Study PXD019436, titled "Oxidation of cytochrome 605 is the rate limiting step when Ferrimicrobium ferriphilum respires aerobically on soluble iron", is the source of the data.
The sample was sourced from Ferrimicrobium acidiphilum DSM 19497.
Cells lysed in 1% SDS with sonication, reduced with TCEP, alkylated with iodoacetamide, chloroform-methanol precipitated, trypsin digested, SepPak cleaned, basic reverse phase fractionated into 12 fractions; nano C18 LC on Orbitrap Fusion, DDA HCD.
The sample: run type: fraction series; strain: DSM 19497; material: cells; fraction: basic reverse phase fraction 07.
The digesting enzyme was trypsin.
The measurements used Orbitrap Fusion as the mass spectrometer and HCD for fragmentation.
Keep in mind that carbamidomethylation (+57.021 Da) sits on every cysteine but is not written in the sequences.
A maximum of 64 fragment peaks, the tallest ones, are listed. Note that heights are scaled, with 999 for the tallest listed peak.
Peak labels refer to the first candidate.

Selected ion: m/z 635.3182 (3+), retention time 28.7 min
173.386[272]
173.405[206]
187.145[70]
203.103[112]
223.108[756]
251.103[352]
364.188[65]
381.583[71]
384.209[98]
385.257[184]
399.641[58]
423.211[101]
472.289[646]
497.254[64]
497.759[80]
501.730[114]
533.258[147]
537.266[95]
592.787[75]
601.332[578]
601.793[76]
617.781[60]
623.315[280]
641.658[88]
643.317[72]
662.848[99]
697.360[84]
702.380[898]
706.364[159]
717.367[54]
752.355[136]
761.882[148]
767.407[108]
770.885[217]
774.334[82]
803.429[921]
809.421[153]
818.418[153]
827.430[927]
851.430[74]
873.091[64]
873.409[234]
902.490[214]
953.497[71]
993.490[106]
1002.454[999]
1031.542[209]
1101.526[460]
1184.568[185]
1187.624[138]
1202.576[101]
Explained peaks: y3 = 385.257; y4 = 472.289; y5 = 601.332; y6 = 702.380; y7 = 803.429; y8 = 902.490; y9 = 1031.542; y11 = 1187.624; y12^2 = 662.848; y13^2 = 706.364; y14^2 = 770.885; y15^2 = 827.430; b2 = 251.103; b3 = 364.188; b7 = 774.334; b8 = 873.409; b9 = 1002.454; b9^2 = 501.730; b10 = 1101.526; b11 = 1202.576; b11^2 = 601.793; y13-H2O^2 = 697.360; y14-H2O^2 = 761.882; y15-H2O^2 = 818.418; b11-H2O = 1184.568; b11-H2O^2 = 592.787; a2 = 223.108; int TT = 203.103
Candidates, best first:
- SYLQ(+0.98)SHGVEVTTESPLR: 0.99
Molecular formula: C82H130N22O30
Calculated monoisotopic mass: 1902.9323 Da
Matched intensity: 78%
Protein match: Pseudomonalisin (pcp4, A0A0D8FTV2)
Taxon: Ferrimicrobium acidiphilum
Precursor neutral mass: 1902.933 Da